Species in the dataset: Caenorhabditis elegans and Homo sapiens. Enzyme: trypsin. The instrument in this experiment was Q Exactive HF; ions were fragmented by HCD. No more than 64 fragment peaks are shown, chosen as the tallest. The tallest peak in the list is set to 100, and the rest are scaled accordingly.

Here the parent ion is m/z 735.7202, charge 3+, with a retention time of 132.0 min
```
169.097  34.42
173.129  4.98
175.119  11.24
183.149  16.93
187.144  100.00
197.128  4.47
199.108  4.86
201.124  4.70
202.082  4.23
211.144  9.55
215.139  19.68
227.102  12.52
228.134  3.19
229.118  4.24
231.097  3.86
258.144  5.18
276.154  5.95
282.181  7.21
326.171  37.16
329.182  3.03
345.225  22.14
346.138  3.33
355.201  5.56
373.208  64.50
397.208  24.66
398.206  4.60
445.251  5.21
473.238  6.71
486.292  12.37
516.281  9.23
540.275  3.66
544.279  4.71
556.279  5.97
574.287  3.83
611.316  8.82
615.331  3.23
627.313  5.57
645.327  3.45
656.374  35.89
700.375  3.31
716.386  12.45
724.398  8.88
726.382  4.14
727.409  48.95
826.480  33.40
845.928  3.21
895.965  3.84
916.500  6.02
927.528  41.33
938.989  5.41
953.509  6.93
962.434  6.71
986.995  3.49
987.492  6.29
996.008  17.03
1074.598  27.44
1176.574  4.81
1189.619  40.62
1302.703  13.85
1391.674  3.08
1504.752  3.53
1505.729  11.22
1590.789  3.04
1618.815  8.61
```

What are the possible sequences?
  TLNSVQDRFDISITELPEK | 0.99

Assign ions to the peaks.
mz,ion
276.154,y2
373.208,y3
486.292,y4
615.331,y5
716.386,y6
916.500,y8
724.398,y12^2
845.928,y14^2
938.989,y16^2
996.008,y17^2
215.139,b2
329.182,b3
1176.574,b10
645.327,b11^2
1590.789,b14
258.144,y2-H2O
355.201,y3-H2O
986.995,y17-H2O^2
987.492,y17-NH3^2
197.128,b2-H2O
398.206,b4-H2O
187.144,a2

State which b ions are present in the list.
b2, b3, b10, b11 and b14.